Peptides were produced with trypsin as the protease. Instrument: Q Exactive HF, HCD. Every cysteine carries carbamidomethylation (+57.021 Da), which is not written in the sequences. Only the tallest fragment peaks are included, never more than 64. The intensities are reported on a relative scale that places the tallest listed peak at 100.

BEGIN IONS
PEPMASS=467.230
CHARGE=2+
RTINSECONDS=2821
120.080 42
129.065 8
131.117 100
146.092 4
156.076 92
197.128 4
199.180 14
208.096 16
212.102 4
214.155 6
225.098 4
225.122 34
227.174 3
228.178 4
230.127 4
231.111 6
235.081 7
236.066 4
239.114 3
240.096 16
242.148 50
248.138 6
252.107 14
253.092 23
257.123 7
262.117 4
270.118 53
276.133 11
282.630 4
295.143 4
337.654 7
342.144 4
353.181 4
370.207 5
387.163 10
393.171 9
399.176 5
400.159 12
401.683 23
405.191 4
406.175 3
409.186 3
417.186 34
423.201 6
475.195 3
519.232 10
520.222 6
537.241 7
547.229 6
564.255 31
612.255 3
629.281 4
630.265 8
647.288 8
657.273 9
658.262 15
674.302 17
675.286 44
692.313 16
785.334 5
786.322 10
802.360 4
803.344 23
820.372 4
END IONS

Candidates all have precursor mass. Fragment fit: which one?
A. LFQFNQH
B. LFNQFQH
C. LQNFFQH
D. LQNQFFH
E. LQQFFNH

E. Matched b and y ions by option: 2 for A, 2 for B, 4 for C, 4 for D and 9 for E.

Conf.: 99%
What each peak is: [(156.076, "y1 +H"), (270.118, "y2 +N"), (417.186, "y3 +F"), (564.255, "y4 +F"), (282.630, "y4²⁺"), (692.313, "y5 +Q"), (820.372, "y6 +Q"), (242.148, "b2 +LQ"), (370.207, "b3 +Q"), (252.107, "y2-H2O"), (253.092, "y2-NH3"), (399.176, "y3-H2O"), (400.159, "y3-NH3"), (547.229, "y4-NH3"), (675.286, "y5-NH3"), (803.344, "y6-NH3"), (225.122, "b2-NH3"), (353.181, "b3-NH3"), (214.155, "a2"), (248.138, "int(QF-CO)"), (257.123, "int(QQ)"), (262.117, "int(FN)"), (276.133, "int(QF)"), (295.143, "int(FF)"), (409.186, "int(FFN)"), (423.201, "int(QFF)"), (537.241, "int(QFFN)"), (120.080, "imm(F)")]